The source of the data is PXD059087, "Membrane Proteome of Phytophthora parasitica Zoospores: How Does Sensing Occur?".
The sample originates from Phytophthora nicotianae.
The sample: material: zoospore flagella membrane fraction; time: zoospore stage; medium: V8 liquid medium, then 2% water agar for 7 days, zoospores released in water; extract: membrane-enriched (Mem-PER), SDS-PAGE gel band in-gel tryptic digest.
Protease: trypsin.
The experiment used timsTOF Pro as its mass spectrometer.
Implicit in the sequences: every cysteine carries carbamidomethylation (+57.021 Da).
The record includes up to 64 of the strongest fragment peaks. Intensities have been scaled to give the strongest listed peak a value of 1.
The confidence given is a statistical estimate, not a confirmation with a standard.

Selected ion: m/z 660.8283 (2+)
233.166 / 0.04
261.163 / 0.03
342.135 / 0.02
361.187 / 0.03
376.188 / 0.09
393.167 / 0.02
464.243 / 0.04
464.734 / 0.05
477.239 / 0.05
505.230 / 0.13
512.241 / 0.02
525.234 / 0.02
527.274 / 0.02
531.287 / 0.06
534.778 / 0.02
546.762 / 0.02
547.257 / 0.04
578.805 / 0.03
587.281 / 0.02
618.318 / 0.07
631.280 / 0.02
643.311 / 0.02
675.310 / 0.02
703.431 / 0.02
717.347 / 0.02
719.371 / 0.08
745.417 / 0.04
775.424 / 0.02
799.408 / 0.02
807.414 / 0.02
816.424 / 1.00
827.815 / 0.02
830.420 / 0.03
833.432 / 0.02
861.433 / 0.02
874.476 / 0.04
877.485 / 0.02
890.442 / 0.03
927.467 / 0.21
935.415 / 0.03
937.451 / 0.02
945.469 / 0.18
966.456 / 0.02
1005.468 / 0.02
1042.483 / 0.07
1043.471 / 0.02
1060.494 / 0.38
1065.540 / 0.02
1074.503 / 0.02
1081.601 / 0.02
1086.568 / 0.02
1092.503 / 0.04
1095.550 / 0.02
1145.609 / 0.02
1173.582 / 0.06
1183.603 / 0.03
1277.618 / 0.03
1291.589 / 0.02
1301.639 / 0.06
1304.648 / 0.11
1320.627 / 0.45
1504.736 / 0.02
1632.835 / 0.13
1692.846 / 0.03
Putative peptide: FLDEPTSGLDAR
Reliability: high, 99%
Modifications: none
Molecular formula: C57H89N15O21
Mass error: +4.8 ppm
Matched intensity: 58%
Bonds covered: 8 of 11
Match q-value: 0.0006
Observed mass: 1319.642 Da
Peptide ends: one end was not made by the enzyme
Residues the ladder does not order: G8-L9, D10-R12
Peaks accounted for:
  233.166 a2
  261.163 b2
  361.187 y3
  376.188 b3
  477.239 a4
  505.230 b4
  531.287 y5
  618.318 y6
  719.371 y7
  799.408 y8-NH3
  816.424 y8
  927.467 y9-H2O
  945.469 y9
  1042.483 y10-H2O
  1043.471 y10-NH3
  1060.494 y10
  1173.582 y11